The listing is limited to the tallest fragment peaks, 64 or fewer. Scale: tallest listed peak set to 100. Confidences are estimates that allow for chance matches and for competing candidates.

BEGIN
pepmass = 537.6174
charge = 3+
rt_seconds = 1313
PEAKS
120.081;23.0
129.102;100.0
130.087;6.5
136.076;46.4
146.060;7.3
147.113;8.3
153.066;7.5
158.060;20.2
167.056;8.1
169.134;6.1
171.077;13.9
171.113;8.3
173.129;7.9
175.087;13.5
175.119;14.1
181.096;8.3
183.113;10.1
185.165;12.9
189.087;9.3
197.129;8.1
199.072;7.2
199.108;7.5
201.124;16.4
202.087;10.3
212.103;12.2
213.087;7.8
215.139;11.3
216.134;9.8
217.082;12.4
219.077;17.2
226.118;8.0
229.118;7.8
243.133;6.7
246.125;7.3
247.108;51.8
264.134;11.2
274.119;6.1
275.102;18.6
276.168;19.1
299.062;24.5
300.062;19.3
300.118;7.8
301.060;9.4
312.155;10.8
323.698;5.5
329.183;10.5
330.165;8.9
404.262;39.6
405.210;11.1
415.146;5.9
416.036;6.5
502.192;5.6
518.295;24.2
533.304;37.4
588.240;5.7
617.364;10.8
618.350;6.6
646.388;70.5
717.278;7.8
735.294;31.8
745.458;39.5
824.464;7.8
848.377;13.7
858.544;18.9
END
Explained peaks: 147.11 y(1) +K; 404.26 y(3) +TR; 533.30 y(4) +E; 646.39 y(5) +I; 323.70 y(5)(2+); 745.46 y(6) +V; 858.54 y(7) +L; 129.10 y(1)-H2O; 130.09 y(1)-NH3; 274.12 b(2)-H2O; 275.10 b(2)-NH3; 735.29 b(7)-H2O; 848.38 b(8)-H2O; 264.13 a(2); 312.16 int(SEL-H2O); 330.17 int(SEL); 136.08 imm Y
Suggested sequence: QYGSTSELVIETRK
Confidence: 0.90
Molecular formula: C69H115N19O25
Theoretical neutral mass: 1609.8312 Da
Precursor mass error: -0.5 ppm
Matched intensity: 46%
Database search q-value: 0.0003
Measured neutral mass: 1609.830 Da
Order not fixed by the main ion series: Q1-E7, T12-R13

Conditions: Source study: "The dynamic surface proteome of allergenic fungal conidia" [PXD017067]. Sample details: organism: Alternaria alternata; material: resting conidia. The digestion used trypsin. Spectrometer: Q Exactive.